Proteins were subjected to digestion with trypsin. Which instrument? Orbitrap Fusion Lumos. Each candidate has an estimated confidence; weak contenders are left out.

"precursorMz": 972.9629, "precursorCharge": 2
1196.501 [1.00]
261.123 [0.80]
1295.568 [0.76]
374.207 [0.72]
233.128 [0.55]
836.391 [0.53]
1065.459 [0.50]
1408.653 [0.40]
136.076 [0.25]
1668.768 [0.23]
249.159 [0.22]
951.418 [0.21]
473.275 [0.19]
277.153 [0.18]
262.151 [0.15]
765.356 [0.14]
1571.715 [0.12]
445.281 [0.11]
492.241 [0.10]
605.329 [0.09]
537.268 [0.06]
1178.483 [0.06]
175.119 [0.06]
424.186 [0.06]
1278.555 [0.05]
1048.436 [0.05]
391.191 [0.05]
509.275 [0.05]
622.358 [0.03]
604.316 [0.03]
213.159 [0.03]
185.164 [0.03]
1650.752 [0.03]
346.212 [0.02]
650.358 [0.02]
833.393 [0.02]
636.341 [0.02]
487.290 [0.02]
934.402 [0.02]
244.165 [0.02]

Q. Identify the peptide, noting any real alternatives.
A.
1. IYPYLVMNDAC[Carbamidomethyl]LTESR: 99%

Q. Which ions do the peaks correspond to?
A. 175.119 y1; 262.151 y2; 391.191 y3; 492.241 y4; 605.329 y5; 765.356 y6; 836.391 y7; 951.418 y8; 1065.459 y9; 1196.501 y10; 1295.568 y11; 1408.653 y12; 1571.715 y13; 1668.768 y14; 277.153 b2; 374.207 b3; 537.268 b4; 650.358 b5; 1048.436 y9-NH3; 1178.483 y10-H2O; 1278.555 y11-NH3; 1650.752 y14-H2O; 249.159 a2; 346.212 a3; 509.275 a4; 622.358 a5; 185.164 LV-CO internal; 213.159 LV internal; 233.128 YP-CO internal; 261.123 YP internal; 424.186 YPY internal; 473.275 PYLV internal; 604.316 PYLVM internal; 136.076 immonium Y

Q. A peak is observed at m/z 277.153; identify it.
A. The annotation at m/z 277.153 is b2, which stands for the first 2 residues (IY), charge 1+.